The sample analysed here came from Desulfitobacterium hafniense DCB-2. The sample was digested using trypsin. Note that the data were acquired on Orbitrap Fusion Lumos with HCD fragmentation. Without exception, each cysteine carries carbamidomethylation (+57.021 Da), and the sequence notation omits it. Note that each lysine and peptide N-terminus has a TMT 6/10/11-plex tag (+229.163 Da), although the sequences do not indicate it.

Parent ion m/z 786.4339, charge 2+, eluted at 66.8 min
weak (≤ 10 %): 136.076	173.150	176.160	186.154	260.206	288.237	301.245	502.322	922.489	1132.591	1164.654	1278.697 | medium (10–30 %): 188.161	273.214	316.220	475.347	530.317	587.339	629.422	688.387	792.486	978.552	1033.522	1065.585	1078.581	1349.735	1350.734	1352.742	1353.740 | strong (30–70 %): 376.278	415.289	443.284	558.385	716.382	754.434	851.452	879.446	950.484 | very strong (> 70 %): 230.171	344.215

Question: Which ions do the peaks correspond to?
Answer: 136.076: immonium Y, 230.171: whole tag, 316.220: a1+, 344.215: b1+, 376.278: y1+, 415.289: a2+, 443.284: b2+, 475.347: y2+, 502.322: a3+, 530.317: b3+, 558.385: y3-CH4SO+, 587.339: b4+, 629.422: y4-CH4SO+, 688.387: a5+, 716.382: b5+, 754.434: precursor-CH4SO++, 792.486: y5-CH4SO+, 851.452: a6+, 879.446: b6+, 922.489: a7+, 950.484: b7+, 978.552: y7-CH4SO+, 1033.522: b8-CH4SO+, 1065.585: y8-CH4SO+, 1132.591: b9-CH4SO+, 1164.654: y9-CH4SO+

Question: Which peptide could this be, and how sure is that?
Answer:
  NVSGEYAM[+15.9949]VK, confident

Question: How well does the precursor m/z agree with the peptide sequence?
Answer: m/z (calc) = 786.4288; error = +6.5 ppm.

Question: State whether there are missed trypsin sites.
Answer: Zero.

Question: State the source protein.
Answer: Delta-aminolevulinic acid dehydratase (Dhaf_3351, B8G2L9), residues 271 to 280.